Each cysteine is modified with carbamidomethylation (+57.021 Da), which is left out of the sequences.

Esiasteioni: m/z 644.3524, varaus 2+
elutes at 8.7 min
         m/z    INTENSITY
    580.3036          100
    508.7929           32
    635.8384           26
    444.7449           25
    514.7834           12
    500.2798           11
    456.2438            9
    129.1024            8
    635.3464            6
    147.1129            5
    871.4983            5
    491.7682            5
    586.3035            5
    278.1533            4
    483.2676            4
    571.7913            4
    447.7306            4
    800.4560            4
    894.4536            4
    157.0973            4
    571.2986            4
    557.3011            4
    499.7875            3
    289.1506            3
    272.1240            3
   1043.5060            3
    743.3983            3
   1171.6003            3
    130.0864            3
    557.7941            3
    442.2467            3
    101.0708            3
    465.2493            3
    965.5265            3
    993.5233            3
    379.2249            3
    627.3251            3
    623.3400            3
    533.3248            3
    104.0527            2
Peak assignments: y8++ (508.7929); precursor-NH3++ (635.8384); y8-NH3++ (500.2798); b8++ (456.2438); a2 (129.1024); precursor-H2O++ (635.3464); y1 (147.1129); y7-NH3 (871.4983); y10-NH3++ (586.3035); y2 (278.1533); b8-NH3++ (447.7306); y6-NH3 (800.4560); b8-NH3 (894.4536); b2 (157.0973); b10++ (571.2986); y9-H2O++ (557.3011); b3 (272.1240); y10-NH3 (1171.6003); y1-NH3 (130.0864); y9-NH3++ (557.7941); imm(Q) (101.0708); b9-NH3 (993.5233); y4 (533.3248); imm(M) (104.0527)
Leading candidate: VGDQAQRRVMK (prob. 0.99)
Modified residues: none
Chemical formula: C52H94N20O16S
Share of listed intensity explained: 47%
Bond coverage: 6 of 10
Protein: Actin-related protein 3 (Actr3, Q99JY9)

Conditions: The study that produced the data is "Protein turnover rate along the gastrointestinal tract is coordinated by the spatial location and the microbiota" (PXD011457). Derived from Mus musculus. Experimental condition: fraction: SAX fraction pH 11. The protease used was trypsin. The technique used to fragment the peptides was HCD.